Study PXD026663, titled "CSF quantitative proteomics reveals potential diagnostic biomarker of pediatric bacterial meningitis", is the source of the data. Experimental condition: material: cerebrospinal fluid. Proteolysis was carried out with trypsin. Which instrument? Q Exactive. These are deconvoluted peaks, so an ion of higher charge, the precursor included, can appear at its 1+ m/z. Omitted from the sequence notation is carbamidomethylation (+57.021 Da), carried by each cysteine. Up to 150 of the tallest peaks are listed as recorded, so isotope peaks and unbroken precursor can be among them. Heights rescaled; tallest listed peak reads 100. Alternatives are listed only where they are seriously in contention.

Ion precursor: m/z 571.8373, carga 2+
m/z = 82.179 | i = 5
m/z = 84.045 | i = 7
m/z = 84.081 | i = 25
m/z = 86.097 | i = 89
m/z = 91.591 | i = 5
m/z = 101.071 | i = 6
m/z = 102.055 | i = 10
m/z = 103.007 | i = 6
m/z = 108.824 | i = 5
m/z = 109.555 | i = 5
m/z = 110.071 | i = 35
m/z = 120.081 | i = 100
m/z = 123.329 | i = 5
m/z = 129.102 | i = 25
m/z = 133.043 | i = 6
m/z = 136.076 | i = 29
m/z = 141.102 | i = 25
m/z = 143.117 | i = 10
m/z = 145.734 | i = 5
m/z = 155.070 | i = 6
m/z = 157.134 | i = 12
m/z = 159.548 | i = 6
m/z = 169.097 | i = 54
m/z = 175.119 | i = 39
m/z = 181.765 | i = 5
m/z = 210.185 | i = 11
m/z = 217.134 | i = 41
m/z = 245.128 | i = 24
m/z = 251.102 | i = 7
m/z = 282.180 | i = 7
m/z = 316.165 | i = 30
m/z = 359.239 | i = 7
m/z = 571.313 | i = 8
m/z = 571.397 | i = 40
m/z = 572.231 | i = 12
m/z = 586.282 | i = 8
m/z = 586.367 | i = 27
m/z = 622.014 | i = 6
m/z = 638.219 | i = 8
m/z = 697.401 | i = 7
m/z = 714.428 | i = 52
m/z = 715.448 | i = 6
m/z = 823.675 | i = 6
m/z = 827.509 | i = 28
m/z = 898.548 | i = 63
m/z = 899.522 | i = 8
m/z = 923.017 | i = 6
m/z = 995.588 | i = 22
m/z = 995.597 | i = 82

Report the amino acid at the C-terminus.
Arginine, R.

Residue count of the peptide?
Number of residues: 10.

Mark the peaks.
mz,ion
175.119,y1
359.239,y3
586.367,y5
714.428,y6
827.509,y7
898.548,y8
995.597,y9
245.128,b2
316.165,b3
697.401,y6-NH3
217.134,a2
141.102,internal PA-CO
169.097,internal PA
282.180,internal PAI
84.045,immonium Q-NH3
86.097,immonium L/I
101.071,immonium Q
120.081,immonium F

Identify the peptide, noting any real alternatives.
1) FPAIQNLALR	confident

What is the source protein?
Monocyte differentiation antigen CD14 (CD14, P08571), residues 221 to 230.

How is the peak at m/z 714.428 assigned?
At m/z 714.428: y6, corresponding to the last 6 residues (QNLALR), charge 1+.